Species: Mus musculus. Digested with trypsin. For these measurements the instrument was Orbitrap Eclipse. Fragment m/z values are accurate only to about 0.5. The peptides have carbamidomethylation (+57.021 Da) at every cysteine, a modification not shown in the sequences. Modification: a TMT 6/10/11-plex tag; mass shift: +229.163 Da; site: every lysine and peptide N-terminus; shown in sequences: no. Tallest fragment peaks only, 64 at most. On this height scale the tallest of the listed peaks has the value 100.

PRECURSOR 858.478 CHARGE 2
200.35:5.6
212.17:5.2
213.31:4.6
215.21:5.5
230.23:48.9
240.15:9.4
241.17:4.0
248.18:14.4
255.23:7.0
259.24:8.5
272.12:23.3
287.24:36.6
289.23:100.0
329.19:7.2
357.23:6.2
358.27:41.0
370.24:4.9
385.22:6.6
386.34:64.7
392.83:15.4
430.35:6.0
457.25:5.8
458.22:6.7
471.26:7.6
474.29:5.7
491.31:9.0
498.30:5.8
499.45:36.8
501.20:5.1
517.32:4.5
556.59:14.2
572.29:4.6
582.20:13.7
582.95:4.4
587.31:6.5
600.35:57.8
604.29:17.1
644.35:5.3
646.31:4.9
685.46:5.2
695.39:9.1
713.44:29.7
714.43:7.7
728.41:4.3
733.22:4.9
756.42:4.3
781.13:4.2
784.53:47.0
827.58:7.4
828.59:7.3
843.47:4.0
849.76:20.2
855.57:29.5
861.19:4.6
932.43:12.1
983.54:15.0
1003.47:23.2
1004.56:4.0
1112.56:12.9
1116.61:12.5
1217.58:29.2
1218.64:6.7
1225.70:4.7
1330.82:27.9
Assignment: GVITIAAQELSDNR, probability 99%
Molecular formula: C70[13C]4H127N20[15N]O25
Calculated mass: 1714.9417 Da
Explained intensity: 74%
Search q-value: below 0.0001
From protein: Copine-2 (Cpne2, P59108)
Neutral mass: 1714.941 Da
Residues the ladder does not order: S11-D12, N13-R14
Peaks accounted for: 289.23 y2, 491.31 y4, 604.29 y5, 733.22 y6, 932.43 y8, 1003.47 y9, 1116.61 y10, 1217.58 y11, 1330.82 y12, 287.24 b1, 386.34 b2, 499.45 b3, 600.35 b4, 713.44 b5, 784.53 b6, 855.57 b7, 983.54 b8, 1112.56 b9, 1225.70 b10, 272.12 y2-NH3, 474.29 y4-NH3, 587.31 y5-NH3, 843.47 y7-H2O, 695.39 b5-H2O, 259.24 a1, 358.27 a2, 471.26 a3, 685.46 a5, 827.58 a7, 849.76 precursor-H2O^2, 714.43 b5 M+1, 1004.56 y9 M+1, 1218.64 y11 M+1